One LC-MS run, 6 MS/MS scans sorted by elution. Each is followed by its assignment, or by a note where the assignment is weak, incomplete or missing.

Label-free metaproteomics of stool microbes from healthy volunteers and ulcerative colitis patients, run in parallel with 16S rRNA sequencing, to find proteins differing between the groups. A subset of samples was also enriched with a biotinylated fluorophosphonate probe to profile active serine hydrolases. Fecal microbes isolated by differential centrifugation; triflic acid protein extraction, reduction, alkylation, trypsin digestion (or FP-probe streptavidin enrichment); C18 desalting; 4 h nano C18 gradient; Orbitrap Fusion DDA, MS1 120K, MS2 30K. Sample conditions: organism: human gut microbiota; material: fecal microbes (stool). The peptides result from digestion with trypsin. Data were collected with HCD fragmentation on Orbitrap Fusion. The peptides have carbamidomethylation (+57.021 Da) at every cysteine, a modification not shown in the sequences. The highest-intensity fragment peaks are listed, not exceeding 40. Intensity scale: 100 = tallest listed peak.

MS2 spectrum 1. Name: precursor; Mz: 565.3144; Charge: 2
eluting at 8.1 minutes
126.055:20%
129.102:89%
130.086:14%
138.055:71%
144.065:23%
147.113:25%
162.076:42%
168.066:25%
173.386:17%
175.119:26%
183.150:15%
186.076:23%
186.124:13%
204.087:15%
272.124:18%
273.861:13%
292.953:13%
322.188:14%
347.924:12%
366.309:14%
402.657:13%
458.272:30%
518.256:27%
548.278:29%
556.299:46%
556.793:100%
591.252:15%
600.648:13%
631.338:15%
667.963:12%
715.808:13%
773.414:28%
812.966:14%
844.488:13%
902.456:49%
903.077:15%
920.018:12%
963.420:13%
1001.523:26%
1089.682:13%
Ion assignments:
147.113,y1
518.256,y5
631.338,y6
773.414,y8
902.456,y9
1001.523,y10
129.102,y1-H2O
130.086,y1-NH3
272.124,internal-EAA
Best hit: KVEAAIAANDK, fairly high, 95%
Share of listed intensity explained: 29%

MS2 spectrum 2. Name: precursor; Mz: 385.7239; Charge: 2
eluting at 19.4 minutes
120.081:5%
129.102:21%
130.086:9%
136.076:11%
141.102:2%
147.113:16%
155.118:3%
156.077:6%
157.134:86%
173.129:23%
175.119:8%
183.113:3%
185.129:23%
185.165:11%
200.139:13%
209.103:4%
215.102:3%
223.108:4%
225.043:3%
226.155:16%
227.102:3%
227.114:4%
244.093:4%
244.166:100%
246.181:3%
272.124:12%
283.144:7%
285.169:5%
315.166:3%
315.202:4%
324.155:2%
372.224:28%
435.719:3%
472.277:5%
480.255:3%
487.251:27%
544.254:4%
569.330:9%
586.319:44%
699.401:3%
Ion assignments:
147.113,y1
244.166,y2
315.202,y3
372.224,y4
487.251,y5
586.319,y6
699.401,y7
185.129,b2
129.102,y1-H2O
130.086,y1-NH3
226.155,y2-H2O
157.134,a2
215.102,internal-VD
244.093,internal-DGA
272.124,internal-VDG
Best hit: ALVDGAPK, high, 99%
Share of listed intensity explained: 73%

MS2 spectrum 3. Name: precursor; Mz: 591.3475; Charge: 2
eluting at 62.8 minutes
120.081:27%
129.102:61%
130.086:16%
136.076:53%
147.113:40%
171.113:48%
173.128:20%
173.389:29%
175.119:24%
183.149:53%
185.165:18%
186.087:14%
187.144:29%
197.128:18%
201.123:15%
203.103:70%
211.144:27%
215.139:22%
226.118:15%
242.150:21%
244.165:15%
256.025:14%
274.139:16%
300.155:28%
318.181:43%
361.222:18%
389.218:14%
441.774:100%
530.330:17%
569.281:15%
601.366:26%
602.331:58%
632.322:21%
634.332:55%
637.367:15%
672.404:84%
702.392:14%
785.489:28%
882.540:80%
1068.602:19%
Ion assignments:
147.113,y1
530.330,y5
601.366,y6
672.404,y7
785.489,y8
882.540,y9
441.774,y9²⁺
1068.602,y11
171.113,b2
300.155,b3
129.102,y1-H2O
130.086,y1-NH3
Best hit: IGEPIAAGQVVK, high, 99%
Share of listed intensity explained: 42%

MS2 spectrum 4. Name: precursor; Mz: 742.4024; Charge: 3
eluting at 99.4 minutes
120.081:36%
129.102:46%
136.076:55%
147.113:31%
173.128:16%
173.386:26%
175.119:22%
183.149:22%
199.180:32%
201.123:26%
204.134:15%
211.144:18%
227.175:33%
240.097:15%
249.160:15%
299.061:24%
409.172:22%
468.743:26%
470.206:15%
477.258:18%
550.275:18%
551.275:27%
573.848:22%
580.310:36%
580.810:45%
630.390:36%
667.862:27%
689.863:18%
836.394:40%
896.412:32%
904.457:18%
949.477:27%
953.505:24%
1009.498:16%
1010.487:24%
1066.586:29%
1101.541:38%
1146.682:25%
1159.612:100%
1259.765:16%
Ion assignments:
147.113,y1
836.394,y7
949.477,y8
1159.612,y10
580.310,y10²⁺
953.505,b9
477.258,b9²⁺
1066.586,b10
129.102,y1-H2O
468.743,b9-NH3²⁺
580.810,y10²⁺ 13C
Best hit: TPDKLQQAALPLLSNAECKK, fairly high, 90%
Share of listed intensity explained: 37%

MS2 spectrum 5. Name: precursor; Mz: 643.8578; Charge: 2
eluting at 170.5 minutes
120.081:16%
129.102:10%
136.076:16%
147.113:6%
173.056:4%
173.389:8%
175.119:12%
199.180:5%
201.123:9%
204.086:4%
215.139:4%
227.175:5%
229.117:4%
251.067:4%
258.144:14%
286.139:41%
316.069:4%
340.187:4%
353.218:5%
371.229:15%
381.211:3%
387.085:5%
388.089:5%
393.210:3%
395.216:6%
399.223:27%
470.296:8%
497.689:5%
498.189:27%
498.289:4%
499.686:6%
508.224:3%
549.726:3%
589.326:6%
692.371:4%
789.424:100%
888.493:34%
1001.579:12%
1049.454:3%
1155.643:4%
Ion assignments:
175.119,y1
692.371,y5
789.424,y6
395.216,y6²⁺
888.493,y7
1001.579,y8
173.056,b2
286.139,b3
399.223,b4
498.289,b5
381.211,b4-H2O
258.144,a3
371.229,a4
470.296,a5
199.180,internal-LI-CO
227.175,internal-LI
120.081,imm(F)
Best hit: DGLIVPIFQER, fairly high, 95%
Share of listed intensity explained: 67%

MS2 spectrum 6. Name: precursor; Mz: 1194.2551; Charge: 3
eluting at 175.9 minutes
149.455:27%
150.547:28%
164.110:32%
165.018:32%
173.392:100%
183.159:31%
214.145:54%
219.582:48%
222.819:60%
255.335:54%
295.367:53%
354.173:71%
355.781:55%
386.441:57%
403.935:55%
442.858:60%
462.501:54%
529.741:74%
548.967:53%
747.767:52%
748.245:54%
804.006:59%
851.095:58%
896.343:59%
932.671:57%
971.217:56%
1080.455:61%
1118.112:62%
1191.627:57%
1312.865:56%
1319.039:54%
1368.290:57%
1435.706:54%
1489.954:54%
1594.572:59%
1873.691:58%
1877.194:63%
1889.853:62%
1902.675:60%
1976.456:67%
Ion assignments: none
Best hit: unidentified